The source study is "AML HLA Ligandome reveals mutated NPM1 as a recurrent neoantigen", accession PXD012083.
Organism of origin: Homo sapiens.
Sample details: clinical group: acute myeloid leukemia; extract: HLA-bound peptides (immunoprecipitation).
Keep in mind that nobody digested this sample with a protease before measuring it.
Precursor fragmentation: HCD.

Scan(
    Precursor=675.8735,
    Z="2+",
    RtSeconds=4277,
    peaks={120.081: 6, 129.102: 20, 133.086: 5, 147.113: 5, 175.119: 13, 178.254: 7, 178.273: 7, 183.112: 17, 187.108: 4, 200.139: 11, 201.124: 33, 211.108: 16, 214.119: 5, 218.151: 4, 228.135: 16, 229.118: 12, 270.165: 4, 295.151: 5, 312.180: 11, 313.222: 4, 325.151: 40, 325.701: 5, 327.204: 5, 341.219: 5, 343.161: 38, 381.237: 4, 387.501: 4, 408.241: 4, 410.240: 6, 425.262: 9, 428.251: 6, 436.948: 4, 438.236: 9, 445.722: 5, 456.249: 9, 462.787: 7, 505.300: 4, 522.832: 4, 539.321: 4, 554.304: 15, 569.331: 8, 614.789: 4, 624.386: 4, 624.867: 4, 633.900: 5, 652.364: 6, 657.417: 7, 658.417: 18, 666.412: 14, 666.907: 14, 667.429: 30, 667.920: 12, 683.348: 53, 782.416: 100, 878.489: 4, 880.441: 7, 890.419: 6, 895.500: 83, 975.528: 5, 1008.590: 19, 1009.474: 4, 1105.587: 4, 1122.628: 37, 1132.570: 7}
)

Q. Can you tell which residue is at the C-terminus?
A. Arginine, written R.

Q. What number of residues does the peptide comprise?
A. 11 residues long.

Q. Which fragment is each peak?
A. {"175.119": "y1+", "200.139": "NL-CO internal", "201.124": "a2+", "211.108": "b2-H2O+", "214.119": "VN internal", "228.135": "NL internal", "229.118": "b2+", "295.151": "y2-NH3+", "312.180": "y2+", "325.151": "b3-H2O+", "327.204": "VNL internal", "341.219": "NLL internal", "343.161": "b3+", "408.241": "y3-NH3+", "425.262": "y3+", "428.251": "a4+", "438.236": "b4-H2O+", "456.249": "b4+", "554.304": "y4+", "569.331": "b5+", "683.348": "y5+", "782.416": "y6+", "895.500": "y7+", "1008.590": "y8+", "1122.628": "y9+"}

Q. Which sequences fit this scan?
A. EVNLLVEEIHR
Confidence: 0.99

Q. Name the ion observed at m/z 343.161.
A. Peak m/z 343.161 -> b3+: the first 3 residues (EVN), charge 1+.